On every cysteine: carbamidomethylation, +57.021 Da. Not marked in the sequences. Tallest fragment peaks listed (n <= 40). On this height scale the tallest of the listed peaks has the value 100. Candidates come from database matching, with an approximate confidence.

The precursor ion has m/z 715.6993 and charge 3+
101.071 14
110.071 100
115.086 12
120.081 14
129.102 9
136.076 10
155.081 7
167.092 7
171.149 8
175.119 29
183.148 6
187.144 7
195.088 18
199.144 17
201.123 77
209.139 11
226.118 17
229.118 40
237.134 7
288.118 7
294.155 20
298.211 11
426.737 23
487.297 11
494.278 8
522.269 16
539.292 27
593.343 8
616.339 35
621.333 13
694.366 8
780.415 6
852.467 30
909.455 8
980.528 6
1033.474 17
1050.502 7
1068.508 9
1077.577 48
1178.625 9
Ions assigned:
101.071  imm. Q
110.071  imm. H
167.092  int. GH-CO
175.119  y1+
195.088  int. GH
201.123  a2+
209.139  int. HV-CO
226.118  int. PQ
229.118  b2+
237.134  int. HV
294.155  int. VGH
426.737  y7++
487.297  y4+
522.269  b5+
539.292  y9++
593.343  a6+
616.339  y5+
621.333  b6+
694.366  parent-CH4SO+++
852.467  y7+
909.455  y16++
980.528  y8+
1050.502  b10-H2O+
1068.508  b10+
1077.577  y9+
1178.625  y10+
Candidate peptides:
- DIVGHVM(ox)QATPQHVEQALR (confidence 99%)
Intensity explained: 81% | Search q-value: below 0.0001 | Organism: Bordetella bronchiseptica | Observed mass: 2144.076 Da | Stretches of unproven order: D1-I2, G4-H5, M7-A9, H13-V14, Q16-L18

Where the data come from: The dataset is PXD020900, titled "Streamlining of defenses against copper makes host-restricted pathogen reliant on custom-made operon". The biological material was derived from Bordetella bronchiseptica. Experimental condition: material: cells; medium: Stainer-Scholte medium. Protein digestion was performed with trypsin. The instrument used was Q Exactive.